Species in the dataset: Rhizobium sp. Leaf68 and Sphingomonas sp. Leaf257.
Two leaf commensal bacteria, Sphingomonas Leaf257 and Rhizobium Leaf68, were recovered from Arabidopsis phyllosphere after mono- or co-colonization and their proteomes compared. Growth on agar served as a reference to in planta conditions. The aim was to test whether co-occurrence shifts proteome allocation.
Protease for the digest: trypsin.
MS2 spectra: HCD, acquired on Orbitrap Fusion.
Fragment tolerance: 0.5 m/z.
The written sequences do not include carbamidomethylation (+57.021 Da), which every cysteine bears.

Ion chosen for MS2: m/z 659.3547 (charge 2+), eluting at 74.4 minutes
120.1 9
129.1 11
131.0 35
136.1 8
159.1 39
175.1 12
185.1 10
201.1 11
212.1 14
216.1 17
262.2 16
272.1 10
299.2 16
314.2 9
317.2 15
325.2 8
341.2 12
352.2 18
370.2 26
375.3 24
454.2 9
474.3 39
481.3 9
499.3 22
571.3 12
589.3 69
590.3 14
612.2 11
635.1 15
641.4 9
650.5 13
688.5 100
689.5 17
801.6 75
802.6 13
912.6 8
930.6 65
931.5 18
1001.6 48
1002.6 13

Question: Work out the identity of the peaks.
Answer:
y1: 175.1
y2: 262.2
y3: 375.3
y4: 474.3
y5: 589.3
y6: 688.5
y7: 801.6
y8: 930.6
y9: 1001.6
b2: 159.1
b3: 216.1
b4: 317.2
y8-H2O: 912.6
b4-H2O: 299.2
b5-H2O: 370.2
b6-H2O: 499.3
b7-H2O: 612.2
a2: 131.0
y5-H2O or y11-H2O++: 571.3
precursor-H2O++: 650.5
y5 13C: 590.3
y6 13C: 689.5
y7 13C: 802.6
y8 13C: 931.5
y9 13C: 1002.6

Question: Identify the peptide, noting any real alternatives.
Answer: SAGTAELVDVLSR
Confidence in the match: very strong

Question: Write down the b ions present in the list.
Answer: b2, b3 and b4.

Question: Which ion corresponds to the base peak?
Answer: Ion y6 is the peak at m/z 688.5: the last 6 residues (VDVLSR), charge 1+.

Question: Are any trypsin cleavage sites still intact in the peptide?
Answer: Zero.

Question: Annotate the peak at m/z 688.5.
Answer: You are looking at y6 at m/z 688.5, which corresponds to the last 6 residues (VDVLSR), charge 1+.